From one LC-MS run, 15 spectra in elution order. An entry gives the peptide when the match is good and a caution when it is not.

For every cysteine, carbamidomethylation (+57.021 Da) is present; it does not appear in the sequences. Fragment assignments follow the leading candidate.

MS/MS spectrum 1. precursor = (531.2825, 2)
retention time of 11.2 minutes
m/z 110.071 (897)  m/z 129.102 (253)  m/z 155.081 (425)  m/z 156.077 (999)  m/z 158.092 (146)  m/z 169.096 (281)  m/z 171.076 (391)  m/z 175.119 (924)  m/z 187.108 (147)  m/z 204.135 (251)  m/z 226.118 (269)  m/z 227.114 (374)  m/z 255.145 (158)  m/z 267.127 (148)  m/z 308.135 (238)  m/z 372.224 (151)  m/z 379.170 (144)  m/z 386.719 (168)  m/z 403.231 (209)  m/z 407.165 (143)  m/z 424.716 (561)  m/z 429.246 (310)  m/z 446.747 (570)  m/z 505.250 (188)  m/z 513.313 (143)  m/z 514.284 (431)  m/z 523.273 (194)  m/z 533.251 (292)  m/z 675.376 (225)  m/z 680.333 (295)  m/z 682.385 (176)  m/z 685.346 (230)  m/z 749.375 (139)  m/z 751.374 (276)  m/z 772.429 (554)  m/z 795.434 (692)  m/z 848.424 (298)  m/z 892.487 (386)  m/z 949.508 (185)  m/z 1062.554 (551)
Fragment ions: {"175.119": "y1", "675.376": "y6", "772.429": "y7", "386.719": "y7++", "158.092": "y1-NH3", "171.076": "b2-H2O"}
Sequences that fit:
1. TSTPSSVQVR | 90%
Elemental formula: C43H76N14O17
Error: -0.8 ppm
From protein: Apoptotic chromatin condensation inducer 1 (ACIN1, A0ABI0NNR2)
Species: Bos taurus
Observed mass: 1060.550 Da
Order not shown by the fragments: T1-T3, S5-V9

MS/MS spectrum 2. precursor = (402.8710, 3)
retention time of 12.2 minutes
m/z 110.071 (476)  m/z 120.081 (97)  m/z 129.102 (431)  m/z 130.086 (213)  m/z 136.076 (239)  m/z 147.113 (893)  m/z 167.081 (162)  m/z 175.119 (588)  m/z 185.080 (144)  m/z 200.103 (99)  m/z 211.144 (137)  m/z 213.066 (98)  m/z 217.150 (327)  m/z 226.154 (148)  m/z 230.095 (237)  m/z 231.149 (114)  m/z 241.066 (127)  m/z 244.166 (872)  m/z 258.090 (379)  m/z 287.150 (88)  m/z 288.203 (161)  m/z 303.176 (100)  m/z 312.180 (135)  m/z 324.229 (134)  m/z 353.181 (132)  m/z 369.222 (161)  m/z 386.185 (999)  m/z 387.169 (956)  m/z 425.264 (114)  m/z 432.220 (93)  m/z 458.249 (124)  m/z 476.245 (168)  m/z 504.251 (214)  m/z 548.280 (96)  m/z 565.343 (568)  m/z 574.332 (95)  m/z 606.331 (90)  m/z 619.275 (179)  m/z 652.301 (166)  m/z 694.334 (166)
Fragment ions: {"175.119": "y1", "303.176": "y2", "432.220": "y3", "652.301": "y5", "458.249": "b4", "287.150": "b2-NH3", "120.081": "Imm-F", "136.076": "Imm-Y"}
Sequences that fit:
1. FRPGPGYEQR | 90%
Elemental formula: C54H79N17O15
Error: -2.5 ppm
From protein: Prostaglandin F2 receptor negative regulator (PTGFRN, F1MT41)
Species: Bos taurus
Observed mass: 1205.591 Da
Order not shown by the fragments: F1-G4, G6-Y7

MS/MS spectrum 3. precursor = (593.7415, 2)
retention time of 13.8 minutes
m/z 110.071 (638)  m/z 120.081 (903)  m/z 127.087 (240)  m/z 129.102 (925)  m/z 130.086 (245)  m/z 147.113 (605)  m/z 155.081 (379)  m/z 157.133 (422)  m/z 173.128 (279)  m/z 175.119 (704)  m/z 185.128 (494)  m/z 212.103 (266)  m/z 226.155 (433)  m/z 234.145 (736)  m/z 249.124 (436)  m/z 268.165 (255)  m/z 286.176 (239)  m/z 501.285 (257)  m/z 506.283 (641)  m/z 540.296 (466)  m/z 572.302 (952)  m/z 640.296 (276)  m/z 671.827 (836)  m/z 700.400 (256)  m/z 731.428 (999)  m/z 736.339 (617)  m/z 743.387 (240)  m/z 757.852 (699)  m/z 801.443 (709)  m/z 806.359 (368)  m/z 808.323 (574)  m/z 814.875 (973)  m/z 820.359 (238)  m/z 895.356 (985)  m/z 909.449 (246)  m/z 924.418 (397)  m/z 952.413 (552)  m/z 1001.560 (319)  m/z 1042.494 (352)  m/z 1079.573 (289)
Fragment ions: {"175.119": "y1", "808.323": "y7", "895.356": "y8", "120.081": "Imm-F"}
Sequences that fit:
1. SGFSGDDCSVR | 90%
Elemental formula: C46H71N15O20S
Error: -3.0 ppm
Observed mass: 1185.468 Da
Order not shown by the fragments: S1-F3, G5-V10

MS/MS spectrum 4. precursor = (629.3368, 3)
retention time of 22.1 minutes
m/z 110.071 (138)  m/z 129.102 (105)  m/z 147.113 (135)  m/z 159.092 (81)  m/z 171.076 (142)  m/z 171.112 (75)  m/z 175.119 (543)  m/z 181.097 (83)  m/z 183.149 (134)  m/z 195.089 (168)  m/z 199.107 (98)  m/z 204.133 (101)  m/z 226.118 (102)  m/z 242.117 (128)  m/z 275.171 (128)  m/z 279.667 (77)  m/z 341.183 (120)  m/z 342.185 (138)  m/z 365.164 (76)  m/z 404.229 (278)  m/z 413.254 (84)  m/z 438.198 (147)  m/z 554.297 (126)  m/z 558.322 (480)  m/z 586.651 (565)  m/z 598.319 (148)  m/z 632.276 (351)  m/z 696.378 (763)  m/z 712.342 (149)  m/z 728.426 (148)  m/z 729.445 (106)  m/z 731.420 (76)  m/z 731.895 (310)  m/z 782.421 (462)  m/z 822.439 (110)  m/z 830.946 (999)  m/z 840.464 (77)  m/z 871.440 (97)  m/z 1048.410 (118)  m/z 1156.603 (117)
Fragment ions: {"175.119": "y1", "871.440": "y7", "598.319": "y10++", "696.378": "y12++", "731.895": "y13++", "782.421": "y14++", "830.946": "y15++", "554.297": "y15+++", "586.651": "y16+++", "226.118": "b3", "822.439": "y15-NH3++", "171.112": "int(PT-CO)", "181.097": "int(PT-H2O)", "199.107": "int(PT)", "110.071": "Imm-H"}
Sequences that fit:
1. GAPPTAPVPARPVSFHER | 90%
Elemental formula: C85H132N26O23
Error: -3.9 ppm
From protein: Plakophilin-3 (PKP3, Q08DQ0)
Species: Bos taurus
Observed mass: 1884.989 Da
Order not shown by the fragments: G1-A2, P7-V8, P9-R11, P12-E17

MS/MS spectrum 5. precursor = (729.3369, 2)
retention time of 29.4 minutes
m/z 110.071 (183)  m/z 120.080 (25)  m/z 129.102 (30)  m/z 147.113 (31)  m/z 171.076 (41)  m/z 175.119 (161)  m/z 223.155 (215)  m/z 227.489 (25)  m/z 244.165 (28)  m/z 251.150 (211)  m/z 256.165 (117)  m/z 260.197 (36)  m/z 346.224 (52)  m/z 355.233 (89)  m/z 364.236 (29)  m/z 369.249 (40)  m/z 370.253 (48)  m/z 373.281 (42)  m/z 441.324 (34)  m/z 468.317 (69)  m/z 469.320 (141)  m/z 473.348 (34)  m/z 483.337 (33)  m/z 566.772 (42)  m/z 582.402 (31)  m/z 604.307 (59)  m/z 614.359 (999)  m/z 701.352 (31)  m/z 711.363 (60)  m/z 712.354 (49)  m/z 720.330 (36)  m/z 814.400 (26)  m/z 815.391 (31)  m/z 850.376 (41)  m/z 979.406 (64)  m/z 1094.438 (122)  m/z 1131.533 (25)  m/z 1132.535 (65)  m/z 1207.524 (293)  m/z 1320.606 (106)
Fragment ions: {"175.119": "y1", "604.307": "y5", "850.376": "y7", "979.406": "y8", "1094.438": "y9", "1207.524": "y10", "1320.606": "y11", "251.150": "b2", "364.236": "b3", "346.224": "b3-H2O", "223.155": "a2", "720.330": "precursor-H2O++", "110.071": "Imm-H"}
Sequences that fit:
1. HLIDEMDLNSDR | 99%
Elemental formula: C59H96N18O23S
Error: -1.6 ppm
From protein: Reticulocalbin-2 (RCN2, Q0VCQ9)
Species: Bos taurus
Observed mass: 1456.659 Da
Order not shown by the fragments: M6-D7, L8-D11

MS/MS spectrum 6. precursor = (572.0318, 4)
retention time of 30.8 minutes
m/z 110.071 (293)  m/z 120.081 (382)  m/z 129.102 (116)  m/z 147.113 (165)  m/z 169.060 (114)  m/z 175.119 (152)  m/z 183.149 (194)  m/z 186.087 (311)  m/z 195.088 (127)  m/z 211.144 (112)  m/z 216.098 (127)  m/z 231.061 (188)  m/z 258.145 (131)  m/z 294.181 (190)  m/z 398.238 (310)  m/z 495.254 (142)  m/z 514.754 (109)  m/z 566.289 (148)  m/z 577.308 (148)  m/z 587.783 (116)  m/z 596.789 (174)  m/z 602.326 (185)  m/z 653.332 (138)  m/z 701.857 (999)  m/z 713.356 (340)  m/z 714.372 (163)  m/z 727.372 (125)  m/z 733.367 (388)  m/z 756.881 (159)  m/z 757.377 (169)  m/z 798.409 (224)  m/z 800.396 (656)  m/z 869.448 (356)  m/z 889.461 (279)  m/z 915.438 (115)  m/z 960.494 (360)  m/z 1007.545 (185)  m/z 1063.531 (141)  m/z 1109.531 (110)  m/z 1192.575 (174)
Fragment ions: {"175.119": "y1", "577.308": "y5", "756.881": "y15++", "800.396": "y16++", "495.254": "y19++++", "713.356": "y20+++", "216.098": "int(SGA)", "110.071": "Imm-H", "120.081": "Imm-F", "757.377": "y15++ isotope"}
Sequences that fit:
1. FCQLHSSGARPPAPAMPGFTR | 90%
Elemental formula: C100H153N31O27S2
Error: -0.6 ppm
From protein: Latent-transforming growth factor beta-binding protein 4 (LTBP4, G3MZT8)
Species: Bos taurus
Observed mass: 2284.098 Da
Order not shown by the fragments: Q3-H5, S7-M16, P17-T20

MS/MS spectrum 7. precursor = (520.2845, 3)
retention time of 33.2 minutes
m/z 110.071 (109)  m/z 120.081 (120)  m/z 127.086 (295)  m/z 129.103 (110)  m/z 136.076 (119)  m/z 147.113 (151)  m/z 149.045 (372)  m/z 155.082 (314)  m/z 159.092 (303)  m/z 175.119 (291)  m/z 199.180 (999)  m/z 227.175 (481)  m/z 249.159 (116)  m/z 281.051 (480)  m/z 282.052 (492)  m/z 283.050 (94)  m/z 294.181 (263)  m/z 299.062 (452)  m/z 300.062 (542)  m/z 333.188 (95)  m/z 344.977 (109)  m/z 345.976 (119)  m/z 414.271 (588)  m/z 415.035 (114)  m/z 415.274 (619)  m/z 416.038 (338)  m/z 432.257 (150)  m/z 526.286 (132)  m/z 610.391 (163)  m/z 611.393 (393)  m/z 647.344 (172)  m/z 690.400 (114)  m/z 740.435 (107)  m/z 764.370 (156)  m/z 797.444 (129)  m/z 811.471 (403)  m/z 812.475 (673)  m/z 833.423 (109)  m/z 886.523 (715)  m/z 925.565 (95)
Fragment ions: {"175.119": "y1", "333.188": "y3", "432.257": "y4", "647.344": "y6", "833.423": "y7", "159.092": "Imm-W"}
Sequences that fit:
1. KLQNEIWSQVSAR | 90%
Elemental formula: C68H111N21O21
Error: +3.4 ppm
From protein: Collagen alpha-5(VI) chain (COL6A5, A0A3Q1LXW3)
Species: Bos taurus
Observed mass: 1557.832 Da
Order not shown by the fragments: K1-I6, S8-Q9, S11-A12

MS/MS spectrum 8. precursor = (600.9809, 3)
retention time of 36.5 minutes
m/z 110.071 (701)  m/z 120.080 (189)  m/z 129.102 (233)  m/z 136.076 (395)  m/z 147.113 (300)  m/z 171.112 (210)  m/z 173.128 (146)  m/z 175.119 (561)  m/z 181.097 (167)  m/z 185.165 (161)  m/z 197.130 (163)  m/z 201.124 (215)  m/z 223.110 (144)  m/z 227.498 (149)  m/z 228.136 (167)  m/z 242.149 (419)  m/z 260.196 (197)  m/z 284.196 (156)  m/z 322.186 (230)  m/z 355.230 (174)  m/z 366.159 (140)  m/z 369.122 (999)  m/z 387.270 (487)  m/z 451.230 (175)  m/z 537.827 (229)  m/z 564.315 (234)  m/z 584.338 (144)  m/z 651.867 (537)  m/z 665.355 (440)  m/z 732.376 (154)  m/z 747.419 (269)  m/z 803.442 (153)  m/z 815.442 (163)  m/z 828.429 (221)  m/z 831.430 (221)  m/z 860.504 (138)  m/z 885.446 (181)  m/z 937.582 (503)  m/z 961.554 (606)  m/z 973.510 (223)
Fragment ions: {"175.119": "y1", "322.186": "y2", "451.230": "y3", "564.315": "y4", "665.355": "y5", "828.429": "y6", "885.446": "y7", "284.196": "b3", "815.442": "b8", "973.510": "b10", "185.165": "a2", "110.071": "Imm-H", "120.080": "Imm-F", "136.076": "Imm-Y"}
Sequences that fit:
1. LVAHPEPATGYTLEFR | 99%
Elemental formula: C83H125N21O24
Error: +0.1 ppm
From protein: Fascin (FSCN1, Q3MHK9)
Species: Bos taurus
Observed mass: 1799.921 Da
Order not shown by the fragments: L1-A3, H4-A8

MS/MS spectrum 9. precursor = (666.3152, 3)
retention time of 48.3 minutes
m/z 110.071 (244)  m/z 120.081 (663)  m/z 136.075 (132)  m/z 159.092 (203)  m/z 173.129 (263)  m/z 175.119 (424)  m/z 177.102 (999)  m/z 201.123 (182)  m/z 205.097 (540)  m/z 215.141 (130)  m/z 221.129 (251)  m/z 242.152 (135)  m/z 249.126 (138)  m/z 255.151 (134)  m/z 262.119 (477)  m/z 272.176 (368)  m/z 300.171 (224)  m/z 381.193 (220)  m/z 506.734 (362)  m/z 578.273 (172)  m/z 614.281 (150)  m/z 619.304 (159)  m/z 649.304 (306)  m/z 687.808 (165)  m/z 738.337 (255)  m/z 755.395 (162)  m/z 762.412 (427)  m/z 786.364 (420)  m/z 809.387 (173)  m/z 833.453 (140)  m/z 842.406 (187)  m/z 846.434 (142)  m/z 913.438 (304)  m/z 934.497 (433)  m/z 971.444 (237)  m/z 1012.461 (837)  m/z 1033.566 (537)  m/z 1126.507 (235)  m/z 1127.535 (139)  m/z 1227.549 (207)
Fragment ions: {"175.119": "y1", "578.273": "y5", "649.304": "y6", "786.364": "y7", "1012.461": "y9", "506.734": "y9++", "1126.507": "y10", "1227.549": "y11", "614.281": "y11++", "687.808": "y12++", "738.337": "y13++", "205.097": "b2", "262.119": "b3", "177.102": "a2", "215.141": "int(IT)", "110.071": "Imm-H", "120.081": "Imm-F"}
Sequences that fit:
1. GFGFITFTNPEHASNAMR | 99%
Elemental formula: C89H129N25O26S
Error: -1.2 ppm
From protein: RNA binding motif protein 3 (RBM3, F6RBQ9)
Species: Bos taurus
Observed mass: 1995.924 Da
Order not shown by the fragments: G1-F2, F4-I5, P10-E11, S14-M17
Likely interfering peptide: WLVTAPVVEYR (2+), giving b2 300.171, y6 762.412, y7 833.453, y8 934.497, y9 1033.566

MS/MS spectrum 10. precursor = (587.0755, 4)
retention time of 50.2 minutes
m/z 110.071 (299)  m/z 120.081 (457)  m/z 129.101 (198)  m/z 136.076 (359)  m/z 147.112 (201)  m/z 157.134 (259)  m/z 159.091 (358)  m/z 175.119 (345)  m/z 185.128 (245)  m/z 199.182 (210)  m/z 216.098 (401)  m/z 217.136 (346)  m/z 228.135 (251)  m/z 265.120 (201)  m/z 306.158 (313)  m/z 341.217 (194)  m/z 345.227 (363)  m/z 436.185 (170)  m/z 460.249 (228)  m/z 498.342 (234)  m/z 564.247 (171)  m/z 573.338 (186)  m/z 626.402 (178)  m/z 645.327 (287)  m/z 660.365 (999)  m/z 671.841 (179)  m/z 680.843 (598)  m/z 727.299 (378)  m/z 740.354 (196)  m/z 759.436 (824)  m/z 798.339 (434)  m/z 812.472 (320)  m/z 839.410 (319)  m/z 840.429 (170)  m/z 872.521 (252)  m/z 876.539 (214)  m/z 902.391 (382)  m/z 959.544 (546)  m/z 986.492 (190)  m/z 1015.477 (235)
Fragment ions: {"175.119": "y1", "345.227": "y3", "460.249": "y4", "573.338": "y5", "660.365": "y6", "759.436": "y7", "872.521": "y8", "959.544": "b9", "645.327": "b13++", "680.843": "b14++", "671.841": "b14-H2O++", "157.134": "int(AL-CO)", "185.128": "int(AL)", "110.071": "Imm-H"}
Sequences that fit:
1. HPKPEVLGTSADGALLVSLDGLR | 90%
Elemental formula: C103H173N29O33
Error: -0.9 ppm
From protein: Tenascin XB (TNXB, A0AAA9RSG2)
Species: Bos taurus
Observed mass: 2344.273 Da
Order not shown by the fragments: H1-T9, S10-G13, G21-L22

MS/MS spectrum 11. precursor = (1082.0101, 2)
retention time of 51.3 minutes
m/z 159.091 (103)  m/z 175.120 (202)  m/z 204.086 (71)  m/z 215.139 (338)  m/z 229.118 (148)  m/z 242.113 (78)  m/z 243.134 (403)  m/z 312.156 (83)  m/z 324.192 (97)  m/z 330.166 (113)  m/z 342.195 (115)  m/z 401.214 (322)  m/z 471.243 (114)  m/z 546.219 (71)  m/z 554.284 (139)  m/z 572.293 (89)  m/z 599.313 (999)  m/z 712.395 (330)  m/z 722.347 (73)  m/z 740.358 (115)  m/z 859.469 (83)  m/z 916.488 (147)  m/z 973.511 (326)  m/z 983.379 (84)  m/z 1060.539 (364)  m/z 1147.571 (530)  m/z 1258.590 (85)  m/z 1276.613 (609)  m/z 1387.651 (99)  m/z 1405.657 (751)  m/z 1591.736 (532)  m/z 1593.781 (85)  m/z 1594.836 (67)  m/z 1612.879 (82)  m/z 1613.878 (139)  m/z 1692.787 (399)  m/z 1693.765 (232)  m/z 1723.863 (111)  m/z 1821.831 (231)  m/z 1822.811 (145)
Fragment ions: {"175.120": "y1", "401.214": "y3", "599.313": "y5", "712.395": "y6", "859.469": "y7", "916.488": "y8", "973.511": "y9", "1060.539": "y10", "1147.571": "y11", "1276.613": "y12", "1405.657": "y13", "1591.736": "y14", "1692.787": "y15", "1821.831": "y16", "243.134": "b2", "471.243": "b4", "572.293": "b5", "1258.590": "y12-H2O", "1387.651": "y13-H2O", "324.192": "b3-H2O", "554.284": "b5-H2O", "740.358": "b6-H2O", "215.139": "a2", "229.118": "int(VE)", "312.156": "int(VET-H2O)", "330.166": "int(VET)", "546.219": "int(ETWE)", "159.091": "Imm-W"}
Sequences that fit:
1. EIVETWEESSGGFLPTPER | 99%
Elemental formula: C96H143N23O34
Error: -5.1 ppm
From protein: Collagen alpha-1(VII) chain (COL7A1, A0AAA9TK71)
Species: Bos taurus
Observed mass: 2162.006 Da
Order not shown by the fragments: E1-I2, P15-T16, P17-E18

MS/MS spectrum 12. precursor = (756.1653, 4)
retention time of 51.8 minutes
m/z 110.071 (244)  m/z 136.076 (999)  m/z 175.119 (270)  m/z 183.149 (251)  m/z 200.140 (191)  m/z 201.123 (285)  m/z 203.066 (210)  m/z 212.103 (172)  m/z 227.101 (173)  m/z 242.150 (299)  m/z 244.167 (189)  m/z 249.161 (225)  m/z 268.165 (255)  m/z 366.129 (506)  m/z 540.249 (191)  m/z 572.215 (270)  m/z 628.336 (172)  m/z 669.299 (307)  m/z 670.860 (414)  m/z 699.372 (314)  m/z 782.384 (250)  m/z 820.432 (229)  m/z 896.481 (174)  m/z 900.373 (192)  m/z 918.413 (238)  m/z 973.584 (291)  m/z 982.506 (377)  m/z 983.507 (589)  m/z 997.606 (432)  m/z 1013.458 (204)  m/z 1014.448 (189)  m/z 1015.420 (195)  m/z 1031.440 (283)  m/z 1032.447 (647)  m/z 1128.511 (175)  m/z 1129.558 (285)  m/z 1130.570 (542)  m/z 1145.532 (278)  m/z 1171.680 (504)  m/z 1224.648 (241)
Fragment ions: {"820.432": "y7", "1224.648": "y11", "242.150": "b2", "110.071": "Imm-H", "136.076": "Imm-Y"}
Sequences that fit:
1. IQNIGEQGHISLLGHSLGAYISTLDKEK | 60%
Observed mass: 3020.632 Da

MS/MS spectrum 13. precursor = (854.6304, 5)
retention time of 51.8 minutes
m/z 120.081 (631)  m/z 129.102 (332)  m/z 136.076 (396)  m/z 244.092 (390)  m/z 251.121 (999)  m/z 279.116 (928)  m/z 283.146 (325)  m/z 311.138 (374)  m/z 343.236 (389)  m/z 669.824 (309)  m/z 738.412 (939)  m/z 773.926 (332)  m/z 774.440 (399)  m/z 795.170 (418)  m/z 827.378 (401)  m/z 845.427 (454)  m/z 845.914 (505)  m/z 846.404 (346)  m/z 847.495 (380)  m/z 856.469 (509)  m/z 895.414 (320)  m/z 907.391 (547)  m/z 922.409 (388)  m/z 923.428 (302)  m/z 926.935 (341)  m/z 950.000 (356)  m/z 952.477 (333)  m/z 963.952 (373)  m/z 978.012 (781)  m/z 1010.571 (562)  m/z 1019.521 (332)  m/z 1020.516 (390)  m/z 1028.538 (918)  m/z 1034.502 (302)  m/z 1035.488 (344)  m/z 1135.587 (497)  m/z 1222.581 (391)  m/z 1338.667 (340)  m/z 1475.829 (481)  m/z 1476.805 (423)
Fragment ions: {"343.236": "y3", "1475.829": "y13", "738.412": "y13++", "773.926": "y14++", "978.012": "y18++", "1028.538": "y19++", "1135.587": "y21++", "279.116": "b2", "926.935": "b16++", "129.102": "y1-H2O", "1019.521": "y19-H2O++", "251.121": "a2", "244.092": "int(NE)", "120.081": "Imm-F", "136.076": "Imm-Y"}
Sequences that fit:
1. MFILDKVEGDTCSLNEFTITGSTYAPIGEIHKDDKPVK | 60%
Observed mass: 4268.116 Da

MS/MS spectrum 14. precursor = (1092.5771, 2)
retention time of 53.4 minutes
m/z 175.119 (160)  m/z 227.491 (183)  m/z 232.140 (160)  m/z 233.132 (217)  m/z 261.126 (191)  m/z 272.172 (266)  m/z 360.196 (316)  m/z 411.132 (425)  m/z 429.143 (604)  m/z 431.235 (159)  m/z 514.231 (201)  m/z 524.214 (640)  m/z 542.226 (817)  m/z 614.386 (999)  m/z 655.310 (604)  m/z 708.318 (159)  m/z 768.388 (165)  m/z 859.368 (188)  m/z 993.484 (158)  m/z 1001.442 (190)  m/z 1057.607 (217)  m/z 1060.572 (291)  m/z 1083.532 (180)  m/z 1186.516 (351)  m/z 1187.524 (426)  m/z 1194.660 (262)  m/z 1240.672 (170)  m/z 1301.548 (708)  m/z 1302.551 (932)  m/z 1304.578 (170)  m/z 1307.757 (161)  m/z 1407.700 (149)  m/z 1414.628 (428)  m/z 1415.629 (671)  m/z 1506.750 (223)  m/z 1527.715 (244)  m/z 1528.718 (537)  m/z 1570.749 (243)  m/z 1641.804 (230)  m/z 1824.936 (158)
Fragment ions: {"614.386": "y6", "1057.607": "y10", "1194.660": "y11", "1307.757": "y12", "1824.936": "y17", "261.126": "b2", "360.196": "b3", "1570.749": "b14", "1506.750": "b14-CH4SO", "233.132": "a2", "1060.572": "precursor-CH4SO++"}
Sequences that fit:
1. M(+15.99)LVSSEDVLHSWAVPSLGLK | 90%
Elemental formula: C98H158N24O30S
Error: +4.6 ppm
Observed mass: 2183.140 Da
Order not shown by the fragments: M1-L2, S4-V8, S11-V14, P15-K20

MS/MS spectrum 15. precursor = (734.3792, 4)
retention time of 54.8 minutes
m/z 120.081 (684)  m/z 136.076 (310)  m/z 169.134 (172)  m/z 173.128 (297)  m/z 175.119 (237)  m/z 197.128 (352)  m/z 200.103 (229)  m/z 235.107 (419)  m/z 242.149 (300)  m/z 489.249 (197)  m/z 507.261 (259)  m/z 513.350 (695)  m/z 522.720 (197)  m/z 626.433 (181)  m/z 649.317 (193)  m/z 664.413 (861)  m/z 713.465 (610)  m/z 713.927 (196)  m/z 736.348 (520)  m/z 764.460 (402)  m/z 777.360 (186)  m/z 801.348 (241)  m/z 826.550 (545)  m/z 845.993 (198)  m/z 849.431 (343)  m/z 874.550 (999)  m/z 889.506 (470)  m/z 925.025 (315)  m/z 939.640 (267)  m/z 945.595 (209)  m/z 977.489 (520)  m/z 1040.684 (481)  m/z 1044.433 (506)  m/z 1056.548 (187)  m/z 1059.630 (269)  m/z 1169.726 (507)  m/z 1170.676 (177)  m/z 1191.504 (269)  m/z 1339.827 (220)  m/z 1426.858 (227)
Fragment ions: {"664.413": "y6", "874.550": "y8", "945.595": "y9", "1059.630": "y10", "801.348": "b7", "1044.433": "b9", "522.720": "b9++", "1191.504": "b10", "1170.676": "y11-NH3", "235.107": "a2", "120.081": "Imm-F"}
Sequences that fit:
1. DFSSHQVNEFLAQMLQNAPLPLGHIK | 90%
Elemental formula: C132H204N36O38S
Error: +0.6 ppm
From protein: Leukotriene A-4 hydrolase (LTA4H, Q3SZH7)
Species: Bos taurus
Observed mass: 2933.488 Da
Order not shown by the fragments: D1-V7, N8-E9, L11-Q16, P19-L20, P21-K26

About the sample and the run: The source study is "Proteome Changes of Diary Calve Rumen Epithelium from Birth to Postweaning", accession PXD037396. Sample: Bos taurus. Sample conditions: strain: Holstein; material: rumen epithelium. Cleaved with trypsin. MS/MS on Q Exactive HF, fragmentation by HCD.